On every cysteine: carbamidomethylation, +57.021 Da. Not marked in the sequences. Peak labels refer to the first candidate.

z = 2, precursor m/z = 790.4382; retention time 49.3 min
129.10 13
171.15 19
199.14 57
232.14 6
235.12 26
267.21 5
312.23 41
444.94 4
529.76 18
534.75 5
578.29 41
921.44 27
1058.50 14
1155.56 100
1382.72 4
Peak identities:
- y11, 1155.56
- b2, 199.14
- b3, 312.23
- y11²⁺, 578.29
- y9, 921.44
- int(PH), 235.12
- a2, 171.15
- y10²⁺, 529.76
- y10, 1058.50
- y2, 232.14
Suggested sequence: VVLLPHMGSATIEGR [high, 90%]
Modifications: none | Elemental formula: C69H118N20O20S | Calculated monoisotopic mass: 1578.8552 Da | Precursor error: +4.2 ppm | Matched intensity: 92% | Protein's organism: Brucella abortus

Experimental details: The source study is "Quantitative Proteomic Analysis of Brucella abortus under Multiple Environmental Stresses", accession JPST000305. Organism of origin: Brucella abortus. The sample: strain: 104-M; material: cells. Digestion of the proteins employed trypsin. The peptides were measured on Q Exactive.